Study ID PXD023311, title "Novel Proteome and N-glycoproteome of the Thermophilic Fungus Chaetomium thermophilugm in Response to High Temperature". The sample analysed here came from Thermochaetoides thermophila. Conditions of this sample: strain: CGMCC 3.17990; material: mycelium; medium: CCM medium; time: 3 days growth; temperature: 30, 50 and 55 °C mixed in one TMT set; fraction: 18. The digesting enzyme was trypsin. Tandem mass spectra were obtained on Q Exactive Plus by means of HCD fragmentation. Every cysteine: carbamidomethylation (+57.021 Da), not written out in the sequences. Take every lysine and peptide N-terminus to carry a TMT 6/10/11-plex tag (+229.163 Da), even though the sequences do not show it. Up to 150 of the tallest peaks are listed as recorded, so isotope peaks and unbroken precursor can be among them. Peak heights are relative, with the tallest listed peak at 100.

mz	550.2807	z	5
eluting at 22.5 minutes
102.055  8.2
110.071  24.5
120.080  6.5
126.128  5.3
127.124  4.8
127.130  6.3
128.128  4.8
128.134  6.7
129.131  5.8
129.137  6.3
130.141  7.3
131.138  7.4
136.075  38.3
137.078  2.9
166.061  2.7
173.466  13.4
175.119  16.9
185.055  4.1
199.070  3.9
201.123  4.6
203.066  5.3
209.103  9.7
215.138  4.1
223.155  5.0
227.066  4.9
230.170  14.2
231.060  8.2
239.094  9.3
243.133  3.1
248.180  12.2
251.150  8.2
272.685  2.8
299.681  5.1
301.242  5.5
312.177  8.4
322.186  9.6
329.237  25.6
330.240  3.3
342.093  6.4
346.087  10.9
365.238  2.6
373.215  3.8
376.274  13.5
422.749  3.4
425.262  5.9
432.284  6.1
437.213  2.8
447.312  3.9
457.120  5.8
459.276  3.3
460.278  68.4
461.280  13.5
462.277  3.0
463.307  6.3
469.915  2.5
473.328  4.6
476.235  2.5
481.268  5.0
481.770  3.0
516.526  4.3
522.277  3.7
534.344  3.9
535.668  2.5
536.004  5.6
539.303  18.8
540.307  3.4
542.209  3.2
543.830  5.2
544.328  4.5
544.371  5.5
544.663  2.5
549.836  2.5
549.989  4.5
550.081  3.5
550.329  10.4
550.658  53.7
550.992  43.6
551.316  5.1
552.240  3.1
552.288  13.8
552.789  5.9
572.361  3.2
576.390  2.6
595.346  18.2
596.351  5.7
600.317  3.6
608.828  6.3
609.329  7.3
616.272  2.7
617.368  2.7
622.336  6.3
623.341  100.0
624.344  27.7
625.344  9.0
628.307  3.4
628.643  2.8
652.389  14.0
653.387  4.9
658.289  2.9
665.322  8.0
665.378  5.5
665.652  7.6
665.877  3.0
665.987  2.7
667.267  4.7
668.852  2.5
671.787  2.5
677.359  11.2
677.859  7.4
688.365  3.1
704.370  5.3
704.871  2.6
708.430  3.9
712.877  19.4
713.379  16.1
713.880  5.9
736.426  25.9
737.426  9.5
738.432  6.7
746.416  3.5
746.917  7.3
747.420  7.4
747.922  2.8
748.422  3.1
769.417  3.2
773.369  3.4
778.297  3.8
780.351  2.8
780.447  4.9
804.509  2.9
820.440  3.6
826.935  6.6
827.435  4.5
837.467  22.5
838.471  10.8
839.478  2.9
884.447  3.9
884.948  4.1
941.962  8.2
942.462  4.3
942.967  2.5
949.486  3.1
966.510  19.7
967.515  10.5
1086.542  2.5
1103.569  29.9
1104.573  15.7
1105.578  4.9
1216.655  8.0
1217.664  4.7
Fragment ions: 175.119 [y1], 312.177 [y2], 425.262 [y3], 539.303 [y4], 652.389 [y5], 780.447 [y6], 837.467 [y7], 966.510 [y8], 1103.569 [y9], 552.288 [y9++], 1216.655 [y10], 608.828 [y10++], 677.359 [y11++], 712.877 [y12++], 769.417 [y13++], 826.935 [y14++], 884.447 [y15++], 941.962 [y16++], 628.307 [y16+++], 329.237 [b1], 460.278 [b2], 623.341 [b3], 736.426 [b4], 522.277 [y4-NH3], 820.440 [y7-NH3], 949.486 [y8-NH3], 1086.542 [y9-NH3], 600.317 [y10-NH3++], 668.852 [y11-NH3++], 704.370 [y12-NH3++], 301.242 [a1], 432.284 [a2], 595.346 [a3], 708.430 [a4], 203.066 [internal-DD-CO], 209.103 [internal-AH], 215.138 [internal-LE-CO], 223.155 [internal-HI-CO], 231.060 [internal-DD], 243.133 [internal-LE], 251.150 [internal-HI], 322.186 [internal-IAH], 346.087 [internal-DDD], 437.213 [internal-DIAH], 102.055 [imm(E)], 110.071 [imm(H)], 136.075 [imm(Y)], 230.170 [cleaved tag], 126.128 [reporter], 127.124 [reporter], 127.130 [reporter], 128.128 [reporter], 128.134 [reporter], 129.131 [reporter], 129.137 [reporter], 130.141 [reporter], 131.138 [reporter], 137.078 [imm(Y) M+1], 330.240 [b1 M+1], 461.280 [b2 M+1], 540.307 [y4 M+1], 552.789 [y9++ M+1], 596.351 [a3 M+1], 609.329 [y10++ M+1], 624.344 [b3 M+1], 625.344 [b3 M+2], 628.643 [y16+++ M+1], 653.387 [y5 M+1], 677.859 [y11++ M+1], 704.871 [y12-NH3++ M+1], 713.379 [y12++ M+1], 713.880 [y12++ M+2], 737.426 [b4 M+1], 738.432 [b4 M+2], 827.435 [y14++ M+1], 838.471 [y7 M+1], 839.478 [y7 M+2], 884.948 [y15++ M+1], 942.462 [y16++ M+1], 942.967 [y16++ M+2], 967.515 [y8 M+1], 1104.573 [y9 M+1], 1105.578 [y9 M+2], 1217.664 [y10 M+1]
Candidate peptides:
1. VMYLEDDDIAHIHEGQLNIHR (firm, 99%)
Mods: only the fixed ones | Bonds covered: 20 of 20 | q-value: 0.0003 | Species: Chaetomium thermophilum